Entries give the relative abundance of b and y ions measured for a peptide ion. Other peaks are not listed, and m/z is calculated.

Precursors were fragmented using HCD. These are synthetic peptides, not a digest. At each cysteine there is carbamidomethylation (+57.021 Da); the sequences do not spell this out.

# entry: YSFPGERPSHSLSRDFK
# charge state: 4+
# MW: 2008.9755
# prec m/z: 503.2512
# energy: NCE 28
#Ion m/z | height (%) | Ion
147.113 | 5 | y1
251.103 | 10 | b2
294.181 | 16 | y2
426.732 | 2 | y7 2+
495.262 | 2 | y8 2+
505.927 | 3 | y13 3+
538.278 | 100 | y14 3+
565.309 | 1 | y4
572.941 | 1 | b15 3+
587.301 | 32 | y15 3+
587.304 | 32 | y10 2+
616.311 | 12 | y16 3+
652.341 | 3 | y5
665.355 | 1 | y11 2+
729.876 | 1 | y12 2+
758.387 | 10 | y13 2+
765.425 | 2 | y6
806.913 | 43 | y14 2+
852.457 | 4 | y7

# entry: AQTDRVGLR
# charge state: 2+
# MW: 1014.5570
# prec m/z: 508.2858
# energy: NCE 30
#Ion m/z | height (%) | Ion
175.119 | 60 | y1
200.103 | 33 | b2
300.701 | 100 | y5 2+
301.151 | 3 | b3
345.224 | 12 | y3
408.738 | 3 | y7 2+
472.767 | 3 | y8 2+
572.279 | 16 | b5
671.347 | 3 | b6
728.369 | 7 | b7
816.469 | 2 | y7
841.453 | 40 | b8

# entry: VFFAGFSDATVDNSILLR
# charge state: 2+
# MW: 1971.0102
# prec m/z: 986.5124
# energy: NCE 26
#Ion m/z | height (%) | Ion
247.144 | 57 | b2
394.213 | 26 | b3
522.271 | 21 | b5
863.444 | 29 | y16 2+
929.541 | 24 | y8
1030.589 | 24 | y9
1101.626 | 24 | y10
1216.653 | 52 | y11
1303.685 | 100 | y12
1450.754 | 34 | y13
1507.775 | 74 | y14
1578.812 | 43 | y15

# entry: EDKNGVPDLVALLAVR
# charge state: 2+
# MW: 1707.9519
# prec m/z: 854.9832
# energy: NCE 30
#Ion m/z | height (%) | Ion
175.119 | 3 | y1
345.224 | 2 | y3
373.172 | 2 | b3
458.309 | 2 | y4
485.308 | 1 | y9 2+
487.215 | 4 | b4
544.236 | 2 | b5
571.393 | 2 | y5
642.430 | 3 | y6
643.305 | 14 | b6
732.948 | 7 | y14 2+
741.498 | 3 | y7
790.462 | 2 | y15 2+
854.582 | 4 | y8
969.609 | 1 | y9
1066.662 | 100 | y10
1165.730 | 4 | y11
1222.752 | 10 | y12
1336.795 | 9 | y13

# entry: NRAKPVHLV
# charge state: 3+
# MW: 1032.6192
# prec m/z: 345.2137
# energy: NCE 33
#Ion m/z | height (%) | Ion
118.086 | 21 | y1
231.170 | 13 | y2
271.151 | 54 | b2
282.679 | 7 | y5 2+
284.172 | 6 | b5 2+
333.706 | 7 | b6 2+
342.188 | 20 | b3
368.229 | 31 | y3
402.235 | 100 | b7 2+
458.777 | 3 | b8 2+
467.298 | 7 | y4
470.283 | 38 | b4
564.350 | 8 | y5
567.336 | 2 | b5
666.405 | 19 | b6

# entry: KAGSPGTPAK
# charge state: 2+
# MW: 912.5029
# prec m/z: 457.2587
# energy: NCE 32
#Ion m/z | height (%) | Ion
147.113 | 56 | y1
315.203 | 100 | y3
570.325 | 43 | y6
599.315 | 30 | b7
696.367 | 24 | b8
714.378 | 53 | y8
767.405 | 30 | b9
785.415 | 74 | y9